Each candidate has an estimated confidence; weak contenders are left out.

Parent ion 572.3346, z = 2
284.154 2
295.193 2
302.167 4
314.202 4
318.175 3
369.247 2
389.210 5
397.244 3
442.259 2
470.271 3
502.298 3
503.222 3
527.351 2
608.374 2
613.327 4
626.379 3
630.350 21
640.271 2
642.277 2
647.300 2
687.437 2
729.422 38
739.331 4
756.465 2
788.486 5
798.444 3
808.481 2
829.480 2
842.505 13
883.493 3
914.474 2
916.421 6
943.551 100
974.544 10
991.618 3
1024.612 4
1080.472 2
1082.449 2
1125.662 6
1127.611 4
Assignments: 943.551 y9, 729.422 y7, 630.350 y6, 842.505 y8, 389.210 y4, 1024.612 y10-H2O, 613.327 y6-NH3, 302.167 b3, 502.298 y5, 397.244 b4-H2O, 318.175 y3, 808.481 b8-H2O, 284.154 b3-H2O
Possible sequences: {"TVTLVQIAGNK": "very high, 99%"}
Modifications: none; Chemical formula: C50H90N14O16; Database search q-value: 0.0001; From protein: Urease (PDIGIT_LOCUS12426, A0A9W4XPV4); Protein's organism: Periconia digitata; Residues the ladder does not order: T1-V2, G9-K11

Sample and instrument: Sample from Periconia digitata. The sample: strain: Y3 (CNCM I-4278); material: mycelium. Proteins were digested with trypsin. The spectra were recorded on timsTOF Pro.